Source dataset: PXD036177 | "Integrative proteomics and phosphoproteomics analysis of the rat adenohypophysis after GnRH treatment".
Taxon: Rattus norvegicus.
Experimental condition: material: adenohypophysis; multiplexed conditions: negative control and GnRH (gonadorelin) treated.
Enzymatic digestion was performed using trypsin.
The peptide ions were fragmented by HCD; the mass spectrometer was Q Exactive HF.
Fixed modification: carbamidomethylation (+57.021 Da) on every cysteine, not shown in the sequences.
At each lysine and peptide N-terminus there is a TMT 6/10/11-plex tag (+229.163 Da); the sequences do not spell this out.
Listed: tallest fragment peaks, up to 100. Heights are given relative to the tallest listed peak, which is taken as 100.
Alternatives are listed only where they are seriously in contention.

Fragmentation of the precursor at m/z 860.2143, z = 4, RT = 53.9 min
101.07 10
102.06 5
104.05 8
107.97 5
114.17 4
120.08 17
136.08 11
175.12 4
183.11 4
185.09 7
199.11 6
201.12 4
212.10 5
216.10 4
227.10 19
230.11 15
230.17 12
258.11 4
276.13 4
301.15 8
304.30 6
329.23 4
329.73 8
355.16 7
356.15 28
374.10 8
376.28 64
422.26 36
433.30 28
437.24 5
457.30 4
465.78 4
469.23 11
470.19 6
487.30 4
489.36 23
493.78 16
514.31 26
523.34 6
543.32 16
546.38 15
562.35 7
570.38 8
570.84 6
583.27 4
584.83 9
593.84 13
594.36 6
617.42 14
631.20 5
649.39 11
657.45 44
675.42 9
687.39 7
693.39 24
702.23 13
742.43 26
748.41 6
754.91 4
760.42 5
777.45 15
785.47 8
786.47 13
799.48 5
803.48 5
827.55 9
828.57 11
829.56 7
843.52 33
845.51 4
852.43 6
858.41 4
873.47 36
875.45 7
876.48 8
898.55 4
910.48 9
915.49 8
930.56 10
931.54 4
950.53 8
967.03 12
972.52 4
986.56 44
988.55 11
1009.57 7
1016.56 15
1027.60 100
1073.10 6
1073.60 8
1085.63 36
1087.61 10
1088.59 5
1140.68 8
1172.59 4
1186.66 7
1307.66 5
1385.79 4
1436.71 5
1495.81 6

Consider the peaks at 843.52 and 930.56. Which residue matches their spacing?
The match is serine (S): gap 87.04, residue mass 87.03.

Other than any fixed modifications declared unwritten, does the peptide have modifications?
The answer is no.

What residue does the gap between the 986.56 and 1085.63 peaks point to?
The observed gap, 99.07, agrees with the residue mass of valine (V), 99.07.

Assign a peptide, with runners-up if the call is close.
1) NILGDMLVTQALDSQNPEELPSPEQLK - confident

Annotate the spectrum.
y1 = 376.28, y2 = 489.36, y3 = 617.42, y5 = 843.52, y5^2+ = 422.26, y6 = 930.56, y6^2+ = 465.78, y7 = 1027.60, y7^2+ = 514.31, y8 = 1140.68, y8^2+ = 570.84, y11 = 1495.81, y11^2+ = 748.41, b2 = 457.30, b3 = 570.38, b5 = 742.43, b6 = 873.47, b7 = 986.56, b8 = 1085.63, b9 = 1186.66, b11 = 1385.79, y7-H2O = 1009.57, internal VT-H2O = 183.11, internal PS = 185.09, internal PE-CO = 199.11, internal VT = 201.12, internal NP = 212.10, internal SQ = 216.10, internal PE = 227.10, internal TQ = 230.11, internal EQ = 258.11, internal TQA = 301.15, internal PEQ = 355.16, internal PEE = 356.15, internal PEEL = 469.23, internal NPEE = 470.19, imm(Q) = 101.07, imm(E) = 102.06, imm(M) = 104.05, intact tag = 230.17

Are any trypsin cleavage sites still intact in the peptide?
None were missed.